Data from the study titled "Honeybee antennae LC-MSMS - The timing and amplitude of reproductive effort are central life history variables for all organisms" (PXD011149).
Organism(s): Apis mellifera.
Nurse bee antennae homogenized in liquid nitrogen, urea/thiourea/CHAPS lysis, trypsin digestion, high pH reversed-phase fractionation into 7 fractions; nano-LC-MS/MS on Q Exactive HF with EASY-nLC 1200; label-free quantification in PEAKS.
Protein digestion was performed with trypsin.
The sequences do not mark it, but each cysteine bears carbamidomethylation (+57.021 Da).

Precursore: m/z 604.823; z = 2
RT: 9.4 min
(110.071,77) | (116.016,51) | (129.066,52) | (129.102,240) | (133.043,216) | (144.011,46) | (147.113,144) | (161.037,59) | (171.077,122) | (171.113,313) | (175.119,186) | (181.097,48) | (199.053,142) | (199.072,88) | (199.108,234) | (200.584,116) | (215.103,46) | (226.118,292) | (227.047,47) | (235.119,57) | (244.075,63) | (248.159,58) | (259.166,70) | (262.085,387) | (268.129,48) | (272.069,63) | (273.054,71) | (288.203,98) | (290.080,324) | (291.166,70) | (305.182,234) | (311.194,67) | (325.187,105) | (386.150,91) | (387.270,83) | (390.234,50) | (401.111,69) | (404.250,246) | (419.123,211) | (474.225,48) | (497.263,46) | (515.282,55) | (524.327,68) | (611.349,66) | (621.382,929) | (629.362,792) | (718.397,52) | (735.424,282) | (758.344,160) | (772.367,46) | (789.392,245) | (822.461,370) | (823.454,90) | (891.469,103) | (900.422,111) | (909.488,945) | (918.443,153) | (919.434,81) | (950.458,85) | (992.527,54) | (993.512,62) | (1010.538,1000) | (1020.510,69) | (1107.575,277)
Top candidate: TPTSSNPHVLR
Certainty: 0.99
Intensity explained: 48% | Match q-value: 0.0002 | Protein's organism: Apis mellifera | Residues whose order the peaks leave open: none
Marked peaks: y1 (175.119), y2 (288.203), y3 (387.270), y4 (524.327), y5 (621.382), y5^2 (311.194), y6 (735.424), y7 (822.461), y8 (909.488), y9 (1010.538), y10 (1107.575), b2 (199.108), b5 (474.225), y6-NH3 (718.397), y8-H2O (891.469), y9-H2O (992.527), y9-NH3 (993.512), y9-NH3^2 (497.263), b2-H2O (181.097), a2 (171.113), int PH (235.119), imm. H (110.071)